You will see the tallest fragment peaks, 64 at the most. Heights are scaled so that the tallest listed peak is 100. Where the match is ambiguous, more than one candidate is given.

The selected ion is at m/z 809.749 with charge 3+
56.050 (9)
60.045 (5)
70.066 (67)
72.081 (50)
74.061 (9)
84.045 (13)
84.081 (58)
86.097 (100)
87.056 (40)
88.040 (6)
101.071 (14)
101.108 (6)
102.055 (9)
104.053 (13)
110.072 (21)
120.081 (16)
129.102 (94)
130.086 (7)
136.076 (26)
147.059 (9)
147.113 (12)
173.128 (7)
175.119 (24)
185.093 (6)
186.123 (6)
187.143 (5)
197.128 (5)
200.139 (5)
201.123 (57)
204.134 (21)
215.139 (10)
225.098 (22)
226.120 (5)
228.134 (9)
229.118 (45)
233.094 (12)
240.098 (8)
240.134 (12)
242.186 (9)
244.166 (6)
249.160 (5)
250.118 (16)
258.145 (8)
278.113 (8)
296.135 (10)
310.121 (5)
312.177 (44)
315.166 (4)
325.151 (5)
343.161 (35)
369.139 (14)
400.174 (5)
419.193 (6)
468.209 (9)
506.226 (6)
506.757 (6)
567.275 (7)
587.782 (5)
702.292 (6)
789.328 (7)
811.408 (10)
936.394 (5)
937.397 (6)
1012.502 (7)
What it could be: {"MEKGEHSIVYLKPSYAFGSVGK": "low, 60%"}
Neutral mass: 2426.225 Da
Matched peaks:
immonium S	60.045
immonium P	70.066
immonium V	72.081
y1(2+)	74.061
immonium E-H2O	84.045
immonium K-NH3	84.081
immonium L/I	86.097
immonium K	101.108
immonium E	102.055
immonium M	104.053
immonium H	110.072
immonium F	120.081
y1-H2O	129.102
y1-NH3	130.086
immonium Y	136.076
y1	147.113
y2-H2O	186.123
y2	204.134
a2	233.094
int(EKG)	315.166
b7(2+)	400.174
int(PSYA)	419.193
y10(2+)	506.757
b10(2+)	587.782
y10	1012.502

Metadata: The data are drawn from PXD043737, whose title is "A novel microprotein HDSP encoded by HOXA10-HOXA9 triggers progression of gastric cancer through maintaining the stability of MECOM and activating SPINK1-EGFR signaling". Origin (species): Homo sapiens. Protease used: trypsin. MS instrument: Q Exactive HF | fragmentation: HCD.